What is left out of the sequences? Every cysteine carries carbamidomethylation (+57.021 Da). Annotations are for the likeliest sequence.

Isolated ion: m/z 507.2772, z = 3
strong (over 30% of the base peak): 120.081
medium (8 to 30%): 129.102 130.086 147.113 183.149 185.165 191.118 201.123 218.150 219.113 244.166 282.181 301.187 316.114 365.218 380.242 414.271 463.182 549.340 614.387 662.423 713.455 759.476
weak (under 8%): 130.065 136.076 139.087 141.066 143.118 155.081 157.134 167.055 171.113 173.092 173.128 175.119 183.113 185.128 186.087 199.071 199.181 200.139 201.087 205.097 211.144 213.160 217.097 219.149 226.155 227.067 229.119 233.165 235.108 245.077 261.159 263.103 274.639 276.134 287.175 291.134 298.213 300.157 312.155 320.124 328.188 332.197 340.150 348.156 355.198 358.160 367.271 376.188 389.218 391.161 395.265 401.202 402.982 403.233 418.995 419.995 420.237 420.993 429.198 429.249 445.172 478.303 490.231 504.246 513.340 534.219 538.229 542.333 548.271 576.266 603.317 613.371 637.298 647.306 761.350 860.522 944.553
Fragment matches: y1 +K at 147.113, y2 +A at 218.150, y3 +F at 365.218, y3²⁺ at 183.113, y4 +L at 478.303, y5 +A at 549.340, y6 +L at 662.423, y7 +P at 759.476, y7²⁺ at 380.242, y9 +AN at 944.553, b2 +FA at 219.113, b3 +E at 348.156, b4 +D at 463.182, b5 +I at 576.266, b6 +A at 647.306, b7 +N at 761.350, y1-H2O at 129.102, y1-NH3 at 130.086, y2-H2O at 200.139, y2-NH3 at 201.123, b4-H2O at 445.172, a2 at 191.118, a5 at 548.271, internal IA-CO at 157.134, internal AE-CO at 173.092, internal PL-CO at 183.149, internal IA at 185.128, internal AN at 186.087, internal AE at 201.087, internal PL at 211.144, internal ED-H2O at 227.067, internal DI at 229.119, internal LF-CO at 233.165, internal ED at 245.077, internal LF at 261.159, internal PLA at 282.181, internal LAL at 298.213, internal DIA at 300.157, internal AED at 316.114, internal ALF at 332.197, internal EDI-H2O at 340.150, internal EDI at 358.160, internal PLAL at 395.265, internal ALFA at 403.233, internal AEDI at 429.198, internal PLALF at 542.333, internal PLALFA at 613.371, F immonium at 120.081
Possible peptides:
* FAEDIANPLALFAK (very strong)
Mods: none
Molecular formula: C72H110N16O20
Theoretical neutral mass: 1518.8082 Da
Error: +1.0 ppm
Explained intensity: 66%
Source protein: Bisucaberin biosynthesis protein C (bibC, B6EP94)
Protein's organism: Aliivibrio salmonicida
Observed mass: 1518.810 Da
Order taken from the database: F1-A2

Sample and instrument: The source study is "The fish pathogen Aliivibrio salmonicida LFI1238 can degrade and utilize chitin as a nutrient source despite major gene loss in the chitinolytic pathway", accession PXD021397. The specimen is from Aliivibrio salmonicida LFI1238. Experimental condition: strain: LFI1238; medium: minimal medium with 1% beta-chitin as sole carbon source; time: mid-exponential phase. The enzyme used for digestion was trypsin. How were the spectra acquired? On Q Exactive, using HCD.